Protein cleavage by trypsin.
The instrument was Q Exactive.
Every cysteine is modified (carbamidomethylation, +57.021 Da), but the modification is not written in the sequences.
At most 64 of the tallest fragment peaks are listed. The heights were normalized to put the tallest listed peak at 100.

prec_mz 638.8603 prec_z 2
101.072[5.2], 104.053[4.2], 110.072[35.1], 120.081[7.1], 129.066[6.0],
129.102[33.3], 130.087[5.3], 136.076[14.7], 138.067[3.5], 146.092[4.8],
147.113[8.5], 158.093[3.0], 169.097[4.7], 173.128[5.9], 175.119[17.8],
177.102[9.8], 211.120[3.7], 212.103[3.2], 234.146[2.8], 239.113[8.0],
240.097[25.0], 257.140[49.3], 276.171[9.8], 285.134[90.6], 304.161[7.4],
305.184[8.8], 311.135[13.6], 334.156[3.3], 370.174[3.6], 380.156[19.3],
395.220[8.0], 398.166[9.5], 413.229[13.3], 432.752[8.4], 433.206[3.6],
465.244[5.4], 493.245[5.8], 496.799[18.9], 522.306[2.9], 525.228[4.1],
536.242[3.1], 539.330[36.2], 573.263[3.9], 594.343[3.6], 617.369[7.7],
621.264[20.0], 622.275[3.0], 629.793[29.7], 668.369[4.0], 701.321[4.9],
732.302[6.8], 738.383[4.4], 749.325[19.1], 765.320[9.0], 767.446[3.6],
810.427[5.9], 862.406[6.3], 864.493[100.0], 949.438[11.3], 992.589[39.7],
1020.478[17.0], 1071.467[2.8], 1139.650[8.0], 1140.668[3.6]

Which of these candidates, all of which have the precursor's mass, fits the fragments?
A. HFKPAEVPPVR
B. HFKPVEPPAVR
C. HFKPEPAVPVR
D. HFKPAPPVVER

Answer: B, HFKPVEPPAVR. Ion matches (b and y): 9 for A, 13 for B, 9 for C and 10 for D.

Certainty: 0.99
Assignments:
110.07,immonium H
120.08,immonium F
158.09,y1-17
169.10,int(PA)
175.12,y1
257.14,a2
276.17,int(FK)
285.13,b2
305.18,b5^2
395.22,b3-18
413.23,b3
432.75,y8^2
496.80,y9^2
522.31,y5-17
539.33,y5
668.37,y6
738.38,b6
767.45,y7
864.49,y8
992.59,y9
1139.65,y10